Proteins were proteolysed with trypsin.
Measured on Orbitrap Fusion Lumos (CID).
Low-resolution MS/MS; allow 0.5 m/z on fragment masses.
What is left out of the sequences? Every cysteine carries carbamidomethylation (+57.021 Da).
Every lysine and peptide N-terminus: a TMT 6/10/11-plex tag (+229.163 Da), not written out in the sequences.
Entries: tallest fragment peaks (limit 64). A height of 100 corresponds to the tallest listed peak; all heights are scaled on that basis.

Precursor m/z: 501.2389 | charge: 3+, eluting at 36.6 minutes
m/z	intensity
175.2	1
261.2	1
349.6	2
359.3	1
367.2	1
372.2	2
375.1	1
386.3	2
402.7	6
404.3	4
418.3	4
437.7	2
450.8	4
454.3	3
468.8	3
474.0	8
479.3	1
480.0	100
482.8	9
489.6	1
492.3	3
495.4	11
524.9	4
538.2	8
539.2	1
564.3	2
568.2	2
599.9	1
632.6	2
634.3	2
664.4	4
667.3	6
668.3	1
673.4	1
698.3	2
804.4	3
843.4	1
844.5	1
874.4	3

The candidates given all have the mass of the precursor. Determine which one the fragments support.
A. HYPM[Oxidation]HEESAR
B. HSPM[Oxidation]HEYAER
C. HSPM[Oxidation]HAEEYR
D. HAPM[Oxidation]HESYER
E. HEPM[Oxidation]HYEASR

Option: B; peptide: HSPM[Oxidation]HEYAER.

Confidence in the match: firm, 98%
Assignments: 538.2 = y4, 667.3 = y5 +E, 804.4 = y6 +H, 402.7 = y6^2+, 524.9 = y8^2+ +PM[Oxidation], 454.3 = b2 +HS, 698.3 = b4 +PM[Oxidation], 349.6 = b4^2+, 418.3 = b5^2+ +H, 482.8 = b6^2+ +E, 664.4 = b9^2+ +YAE, 474.0 = b6-18^2+, 495.4 = precursor-18^3+, 539.2 = y4 13C, 668.3 = y5 13C